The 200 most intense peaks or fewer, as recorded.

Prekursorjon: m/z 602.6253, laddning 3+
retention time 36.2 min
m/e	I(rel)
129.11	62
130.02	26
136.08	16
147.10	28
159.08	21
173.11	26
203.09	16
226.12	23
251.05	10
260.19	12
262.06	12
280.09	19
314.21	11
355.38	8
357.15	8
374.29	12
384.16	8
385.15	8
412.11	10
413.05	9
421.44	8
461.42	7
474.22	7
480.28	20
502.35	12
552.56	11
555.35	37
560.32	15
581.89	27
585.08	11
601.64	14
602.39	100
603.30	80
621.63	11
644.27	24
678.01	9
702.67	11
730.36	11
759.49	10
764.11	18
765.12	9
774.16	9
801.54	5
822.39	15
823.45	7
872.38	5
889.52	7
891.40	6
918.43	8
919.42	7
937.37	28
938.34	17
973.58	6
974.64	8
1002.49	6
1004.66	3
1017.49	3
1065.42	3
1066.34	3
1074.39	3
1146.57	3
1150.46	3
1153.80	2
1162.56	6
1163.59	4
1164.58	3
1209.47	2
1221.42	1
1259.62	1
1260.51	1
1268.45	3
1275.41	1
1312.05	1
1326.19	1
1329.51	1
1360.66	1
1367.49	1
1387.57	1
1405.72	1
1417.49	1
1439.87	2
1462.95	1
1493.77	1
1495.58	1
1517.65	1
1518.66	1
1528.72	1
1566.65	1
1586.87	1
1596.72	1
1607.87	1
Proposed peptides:
- AAHSYNPKDFDWNLK | near certain
Modifications: none; Calculated monoisotopic mass: 1804.8533 Da; Error: +0.4 ppm; Explained intensity: 40%; Protein: YTH domain-containing family protein (XELAEV_18043576mg, A0A974H2I5); Taxon: Xenopus laevis; Neutral mass: 1804.854 Da; Stretches of unproven order: Y5-N6, F10-D11
Explained peaks: y1-H2O 129.11, immonium Y 136.08, y1 147.10, immonium W 159.08, y2 260.19, b3-H2O 262.06, b3 280.09, y3-NH3 357.15, y3 374.29, y13^3 555.35, y4 560.32, y9^2 581.89, b6 644.27, y12^2 764.11, b13^2 774.16, y6 822.39, y7 937.37, y7 M+1 938.34, y8 1065.42, y9 1162.56, y9 M+1 1163.59, y11 1439.87

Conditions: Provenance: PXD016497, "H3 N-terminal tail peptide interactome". The sample comes from Xenopus laevis. Conditions of this sample: material: egg extract; extract: biotinylated H3.3 N-terminal tail peptide pull-down, streptavidin beads. The peptides result from digestion with trypsin. Instrument: Orbitrap Fusion (fragmentation by HCD). Expect fragment mass errors of up to 0.5 m/z.